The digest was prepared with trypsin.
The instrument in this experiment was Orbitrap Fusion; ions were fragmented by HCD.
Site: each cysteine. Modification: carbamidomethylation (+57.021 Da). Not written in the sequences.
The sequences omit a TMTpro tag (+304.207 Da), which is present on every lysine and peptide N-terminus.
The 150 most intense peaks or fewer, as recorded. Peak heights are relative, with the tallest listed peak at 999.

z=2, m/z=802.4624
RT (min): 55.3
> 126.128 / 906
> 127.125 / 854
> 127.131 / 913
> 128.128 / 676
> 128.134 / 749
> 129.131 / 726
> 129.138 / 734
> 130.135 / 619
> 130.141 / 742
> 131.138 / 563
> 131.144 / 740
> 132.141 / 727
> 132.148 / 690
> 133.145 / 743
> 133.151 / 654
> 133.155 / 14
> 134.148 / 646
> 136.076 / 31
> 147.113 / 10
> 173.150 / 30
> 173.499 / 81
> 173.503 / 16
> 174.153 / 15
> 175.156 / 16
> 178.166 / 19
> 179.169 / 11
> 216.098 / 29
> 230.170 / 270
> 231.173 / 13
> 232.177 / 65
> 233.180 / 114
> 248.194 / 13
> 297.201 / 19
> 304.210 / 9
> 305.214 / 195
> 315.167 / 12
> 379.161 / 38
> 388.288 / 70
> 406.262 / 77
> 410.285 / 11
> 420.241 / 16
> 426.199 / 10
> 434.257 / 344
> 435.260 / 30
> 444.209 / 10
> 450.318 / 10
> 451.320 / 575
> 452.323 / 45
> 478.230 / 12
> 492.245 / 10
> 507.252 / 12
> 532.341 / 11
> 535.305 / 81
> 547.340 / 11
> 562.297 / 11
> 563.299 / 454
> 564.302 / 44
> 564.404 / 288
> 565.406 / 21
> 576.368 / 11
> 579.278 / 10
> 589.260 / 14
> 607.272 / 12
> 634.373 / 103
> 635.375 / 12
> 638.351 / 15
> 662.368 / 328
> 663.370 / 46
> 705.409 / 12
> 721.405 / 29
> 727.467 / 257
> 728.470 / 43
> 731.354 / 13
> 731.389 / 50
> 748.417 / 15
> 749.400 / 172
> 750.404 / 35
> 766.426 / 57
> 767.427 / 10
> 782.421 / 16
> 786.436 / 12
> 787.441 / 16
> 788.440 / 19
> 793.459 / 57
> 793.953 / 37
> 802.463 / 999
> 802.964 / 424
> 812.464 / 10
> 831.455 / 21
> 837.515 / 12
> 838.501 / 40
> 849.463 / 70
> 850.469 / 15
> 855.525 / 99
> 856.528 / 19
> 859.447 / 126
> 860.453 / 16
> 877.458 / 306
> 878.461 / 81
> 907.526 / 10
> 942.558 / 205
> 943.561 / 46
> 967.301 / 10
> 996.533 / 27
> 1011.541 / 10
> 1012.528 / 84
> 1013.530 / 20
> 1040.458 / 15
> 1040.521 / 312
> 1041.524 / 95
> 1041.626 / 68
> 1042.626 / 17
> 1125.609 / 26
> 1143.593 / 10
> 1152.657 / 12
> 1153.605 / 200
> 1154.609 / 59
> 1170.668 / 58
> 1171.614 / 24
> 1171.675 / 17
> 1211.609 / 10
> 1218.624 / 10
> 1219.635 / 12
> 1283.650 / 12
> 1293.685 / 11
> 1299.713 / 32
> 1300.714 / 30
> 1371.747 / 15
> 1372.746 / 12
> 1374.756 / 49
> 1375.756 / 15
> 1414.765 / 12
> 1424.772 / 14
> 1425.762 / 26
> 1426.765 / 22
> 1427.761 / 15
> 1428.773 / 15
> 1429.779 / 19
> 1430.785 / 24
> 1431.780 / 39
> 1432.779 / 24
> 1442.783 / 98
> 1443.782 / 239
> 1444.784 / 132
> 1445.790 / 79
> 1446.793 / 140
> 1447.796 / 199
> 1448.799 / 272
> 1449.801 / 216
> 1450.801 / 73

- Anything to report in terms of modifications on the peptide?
  Negative.

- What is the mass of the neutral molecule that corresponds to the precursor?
  Subtract 1.00728 from the m/z and multiply the result by 2: 1602.910 Da.

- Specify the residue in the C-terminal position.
  Lysine, symbol K.

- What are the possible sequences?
  EEVSQYLK - confident, 99%

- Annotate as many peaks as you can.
  - y1, 451.320
- y2, 564.404
- y3, 727.467
- y4, 855.525
- y5, 942.558
- y6, 1041.626
- y7, 1170.668
- b1, 434.257
- b2, 563.299
- b3, 662.368
- b4, 749.400
- b5, 877.458
- b6, 1040.521
- b7, 1153.605
- y4-H2O, 837.515
- y4-NH3, 838.501
- y7-H2O, 1152.657
- b4-H2O, 731.389
- b5-H2O, 859.447
- a1, 406.262
- a2, 535.305
- a3, 634.373
- a4, 721.405
- a5, 849.463
- a6, 1012.528
- a7, 1125.609
- precursor-H2O^2, 793.459
- precursor^2, 802.463
- int(SQ), 216.098
- int(VSQ), 315.167
- int(SQY), 379.161
- int(EVSQ), 444.209
- int(VSQY), 478.230
- int(SQYL), 492.245
- Y immonium, 136.076
- intact tag, 305.214
- tag reporter, 126.128
- tag reporter, 127.125
- tag reporter, 127.131
- tag reporter, 128.128
- tag reporter, 128.134
- tag reporter, 129.131
- tag reporter, 129.138
- tag reporter, 130.135
- tag reporter, 130.141
- tag reporter, 131.138
- tag reporter, 131.144
- tag reporter, 132.141
- tag reporter, 132.148
- tag reporter, 133.145
- tag reporter, 133.151
- tag reporter, 133.155
- tag reporter, 134.148
- b1+i, 435.260
- y1+i, 452.323
- b2+i, 564.302
- y2+i, 565.406
- a3+i, 635.375
- b3+i, 663.370
- y3+i, 728.470
- b4+i, 750.404
- precursor-H2O^2+i, 793.953
- precursor^2+i, 802.964
- a5+i, 850.469
- y4+i, 856.528
- b5-H2O+i, 860.453
- b5+i, 878.461
- y5+i, 943.561
- a6+i, 1013.530
- b6+i, 1041.524
- y6+i, 1042.626
- b7+i, 1154.609
- y7+i, 1171.675

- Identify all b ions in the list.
  b1, b2, b3, b4, b5, b6 and b7.

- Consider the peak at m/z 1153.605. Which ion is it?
  m/z 1153.605: b7, the first 7 residues (EEVSQYL), charge 1+.

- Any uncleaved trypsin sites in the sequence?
  Missed cleavages: none.